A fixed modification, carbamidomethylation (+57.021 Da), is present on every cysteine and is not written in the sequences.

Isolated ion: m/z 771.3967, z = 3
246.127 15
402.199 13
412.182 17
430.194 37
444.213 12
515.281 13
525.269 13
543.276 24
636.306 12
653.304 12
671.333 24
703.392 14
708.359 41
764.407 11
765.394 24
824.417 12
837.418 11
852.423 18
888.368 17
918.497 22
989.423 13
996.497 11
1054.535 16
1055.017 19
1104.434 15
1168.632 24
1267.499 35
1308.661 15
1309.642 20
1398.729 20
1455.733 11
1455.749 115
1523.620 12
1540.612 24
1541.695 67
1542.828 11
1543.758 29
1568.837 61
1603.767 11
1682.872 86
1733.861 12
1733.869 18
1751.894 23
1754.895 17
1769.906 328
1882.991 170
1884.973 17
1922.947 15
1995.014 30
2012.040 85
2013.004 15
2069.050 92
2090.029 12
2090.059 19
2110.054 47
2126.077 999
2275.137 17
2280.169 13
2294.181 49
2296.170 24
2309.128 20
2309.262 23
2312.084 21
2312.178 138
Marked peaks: 703.392 is y(6), 918.497 is y(8) +SQ, 1168.632 is y(10) +HI, 1398.729 is y(12) +TE, 1455.749 is y(13) +G, 1568.837 is y(14) +L, 1682.872 is y(15) +N, 1769.906 is y(16) +S, 1882.991 is y(17) +I, 2012.040 is y(18) +E, 2069.050 is y(19) +G, 2126.077 is y(20) +G, 430.194 is b(5), 543.276 is b(6) +I, 1055.017 is b(20) 2+, 1751.894 is y(16)-H2O, 1995.014 is y(18)-NH3, 1054.535 is y(20)-H2O 2+, 412.182 is b(5)-H2O, 525.269 is b(6)-H2O, 402.199 is a(5), 515.281 is a(6), 765.394 is prec-H2O 3+, 2312.178 is prec, 444.213 is int EISN
Putative IDs:
#1 SVGGEISNLGTEHISQLEKEGK: very strong, 99%
Theoretical neutral mass: 2311.1656 Da; Mass error: +1.2 ppm; Share of listed intensity explained: 75%; Backbone bonds with an ion: 13 of 21; Source protein: Isoleucine--tRNA ligase (ileS, A0A3M7LEV7)

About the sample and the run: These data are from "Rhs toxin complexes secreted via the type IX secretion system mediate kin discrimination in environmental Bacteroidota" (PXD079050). Derived from Chryseobacterium nematophagum. Conditions of this sample: material: culture supernatant (secreted proteins); time: overnight culture; extract: TCA precipitation. The protease here was trypsin. Data were collected on timsTOF HT.